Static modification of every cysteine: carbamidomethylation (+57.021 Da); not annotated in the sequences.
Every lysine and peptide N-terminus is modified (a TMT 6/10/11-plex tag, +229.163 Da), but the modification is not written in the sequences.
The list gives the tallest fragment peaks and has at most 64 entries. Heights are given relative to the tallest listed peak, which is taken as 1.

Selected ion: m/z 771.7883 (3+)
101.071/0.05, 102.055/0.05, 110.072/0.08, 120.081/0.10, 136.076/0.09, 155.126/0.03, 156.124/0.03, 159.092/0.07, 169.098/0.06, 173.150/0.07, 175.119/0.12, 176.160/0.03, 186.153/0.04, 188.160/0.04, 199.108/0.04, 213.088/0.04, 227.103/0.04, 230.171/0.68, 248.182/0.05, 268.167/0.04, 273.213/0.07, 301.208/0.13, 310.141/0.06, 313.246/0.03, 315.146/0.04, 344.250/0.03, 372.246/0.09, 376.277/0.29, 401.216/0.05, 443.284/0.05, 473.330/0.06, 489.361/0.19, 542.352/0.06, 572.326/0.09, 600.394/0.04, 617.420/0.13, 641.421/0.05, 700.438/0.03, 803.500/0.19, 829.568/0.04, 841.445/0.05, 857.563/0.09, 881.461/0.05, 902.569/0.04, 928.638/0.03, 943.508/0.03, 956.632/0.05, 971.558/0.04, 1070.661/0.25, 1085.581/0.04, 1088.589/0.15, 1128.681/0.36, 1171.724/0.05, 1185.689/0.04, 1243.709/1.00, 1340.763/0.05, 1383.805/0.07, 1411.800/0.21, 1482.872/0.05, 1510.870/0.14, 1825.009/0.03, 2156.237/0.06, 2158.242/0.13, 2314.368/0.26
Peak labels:
m/z 376.28: y1
m/z 489.36: y2
m/z 617.42: y3
m/z 803.50: y4
m/z 902.57: y5
m/z 1070.66: y7
m/z 1185.69: y8
m/z 971.56: y14++
m/z 301.21: b1
m/z 372.25: b2
m/z 443.28: b3
m/z 857.56: b5
m/z 956.63: b6
m/z 1128.68: b8
m/z 1243.71: b9
m/z 1340.76: b10
m/z 1411.80: b11
m/z 1510.87: b12
m/z 1825.01: b14
m/z 600.39: y3-NH3
m/z 273.21: a1
m/z 344.25: a2
m/z 829.57: a5
m/z 928.64: a6
m/z 1383.81: a11
m/z 1482.87: a12
m/z 169.10: int(PA)
m/z 213.09: int(DP)
m/z 268.17: int(PAV)
m/z 315.15: int(WQ)
m/z 101.07: Q immonium
m/z 159.09: W immonium
m/z 230.17: intact tag
Top candidate: AAAGKVGDDPAVWQLK
How sure: 0.99
PTMs: only the fixed ones | Calculated monoisotopic mass: 2312.3461 Da | Error: -1.3 ppm | Intensity explained: 69% | Cleavages seen: 13 of 15 | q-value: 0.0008 | Source protein: Talin-1 (TLN1, Q9Y490) | Location: 2100-2115 | Observed mass: 2312.343 Da

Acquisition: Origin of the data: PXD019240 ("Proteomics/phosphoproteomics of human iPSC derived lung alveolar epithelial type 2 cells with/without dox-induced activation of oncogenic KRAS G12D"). The sample is from Homo sapiens. The proteins had been digested by trypsin. The mass spectrometer was Q Exactive HF-X. Processing: isotope clusters collapsed and converted to charge 1; other peaks left as measured.